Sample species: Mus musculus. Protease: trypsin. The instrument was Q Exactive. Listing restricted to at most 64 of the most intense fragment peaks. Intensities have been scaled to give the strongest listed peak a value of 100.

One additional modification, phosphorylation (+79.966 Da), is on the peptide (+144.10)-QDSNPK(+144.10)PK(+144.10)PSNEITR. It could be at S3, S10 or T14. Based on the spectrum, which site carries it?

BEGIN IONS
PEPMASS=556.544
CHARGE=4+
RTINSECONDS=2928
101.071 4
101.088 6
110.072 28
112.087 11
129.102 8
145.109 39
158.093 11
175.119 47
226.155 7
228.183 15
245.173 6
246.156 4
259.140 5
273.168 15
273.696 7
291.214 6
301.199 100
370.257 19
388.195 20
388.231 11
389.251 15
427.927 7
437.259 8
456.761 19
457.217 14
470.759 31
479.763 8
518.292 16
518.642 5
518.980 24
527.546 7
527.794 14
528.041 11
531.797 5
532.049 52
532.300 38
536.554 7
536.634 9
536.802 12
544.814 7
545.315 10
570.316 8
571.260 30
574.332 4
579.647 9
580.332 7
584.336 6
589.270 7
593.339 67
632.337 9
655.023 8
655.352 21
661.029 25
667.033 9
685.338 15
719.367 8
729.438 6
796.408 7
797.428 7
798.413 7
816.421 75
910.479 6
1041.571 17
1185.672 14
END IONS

Position of the modification: S3. Written out: (+144.10)-QDS(+79.97)NPK(+144.10)PK(+144.10)PSNEITR. Take y11³⁺ at 518.980, y9²⁺ at 593.339 and y7 at 816.421: this evidence fits S3 and not S10. S3 fits y11³⁺ at 518.980, y9²⁺ at 593.339 and y7 at 816.421; the alternative, T14, fails to.

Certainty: confident, 99%
Matched peaks: 816.42 y7; 593.34 y9²⁺; 532.05 precursor-H3PO4⁴⁺; 175.12 y1; 145.11 cleaved tag; 532.30 precursor-H3PO4⁴⁺ M+1; 470.76 b6-H3PO4²⁺; 571.26 b4-H3PO4; 518.98 y11³⁺; 388.20 b2; 370.26 int(PK(+144.10)); 518.29 y4; 273.17 b1; 389.25 y3; 457.22 b3-H3PO4; 1185.67 y9; 112.09 Imm-R-NH3; 158.09 y1-NH3; 632.34 y5; 719.37 y6; 796.41 b10²⁺; 797.43 int(PK(+144.10)PSNE); 798.41 y7-H2O; 544.81 y8²⁺; 729.44 y10²⁺; 584.34 y9-H2O²⁺; 245.17 a1; 259.14 y2-NH3; 101.07 Imm-Q